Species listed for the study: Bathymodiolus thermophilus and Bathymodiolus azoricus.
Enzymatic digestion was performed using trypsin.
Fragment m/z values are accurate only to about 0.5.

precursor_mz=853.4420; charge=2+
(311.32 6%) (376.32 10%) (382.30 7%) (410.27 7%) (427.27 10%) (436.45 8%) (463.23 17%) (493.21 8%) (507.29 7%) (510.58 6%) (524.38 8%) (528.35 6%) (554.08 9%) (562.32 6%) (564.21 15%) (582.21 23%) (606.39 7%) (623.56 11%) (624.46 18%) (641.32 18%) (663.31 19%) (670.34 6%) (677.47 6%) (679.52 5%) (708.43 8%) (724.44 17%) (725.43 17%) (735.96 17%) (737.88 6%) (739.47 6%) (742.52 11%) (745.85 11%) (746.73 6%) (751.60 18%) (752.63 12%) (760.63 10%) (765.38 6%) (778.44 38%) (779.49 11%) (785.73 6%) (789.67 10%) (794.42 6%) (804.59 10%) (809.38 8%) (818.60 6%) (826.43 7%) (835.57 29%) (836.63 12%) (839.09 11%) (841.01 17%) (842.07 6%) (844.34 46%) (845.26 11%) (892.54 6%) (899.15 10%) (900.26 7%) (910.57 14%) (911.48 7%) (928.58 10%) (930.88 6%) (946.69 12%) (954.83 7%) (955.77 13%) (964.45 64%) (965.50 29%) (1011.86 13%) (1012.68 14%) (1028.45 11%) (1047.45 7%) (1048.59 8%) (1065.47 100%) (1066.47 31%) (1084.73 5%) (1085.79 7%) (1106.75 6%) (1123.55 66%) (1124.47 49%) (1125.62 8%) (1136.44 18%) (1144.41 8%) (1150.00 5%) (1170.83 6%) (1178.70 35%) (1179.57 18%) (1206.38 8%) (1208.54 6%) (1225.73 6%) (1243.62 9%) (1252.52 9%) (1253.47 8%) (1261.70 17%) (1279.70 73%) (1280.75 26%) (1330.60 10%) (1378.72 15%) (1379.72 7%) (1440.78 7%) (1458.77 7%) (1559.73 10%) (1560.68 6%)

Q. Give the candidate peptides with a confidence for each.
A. ANAAVTLTWDTVSGATK
Confidence: near certain

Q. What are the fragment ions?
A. 376.32 = y4, 410.27 = b5-17, 427.27 = b5, 463.23 = y5, 528.35 = b6, 562.32 = y6, 624.46 = b7-17, 641.32 = b7, 663.31 = y7, 724.44 = b8-18, 742.52 = b8, 778.44 = y8, 779.49 = y8 isotope, 844.34 = p-18^2+, 928.58 = b9, 964.45 = y9, 965.50 = y9 isotope, 1047.45 = y10-18, 1065.47 = y10, 1066.47 = y10 isotope, 1144.41 = b11, 1178.70 = y11, 1179.57 = y11 isotope, 1225.73 = b12-18, 1243.62 = b12, 1279.70 = y12, 1280.75 = y12 isotope, 1330.60 = b13, 1378.72 = y13, 1379.72 = y13 isotope, 1440.78 = b15-18, 1458.77 = b15, 1559.73 = b16, 1560.68 = b16 isotope

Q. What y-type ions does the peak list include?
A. y4, y5, y6, y7, y8, y9, y10, y11, y12 and y13.

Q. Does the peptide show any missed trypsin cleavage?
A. No missed cleavages.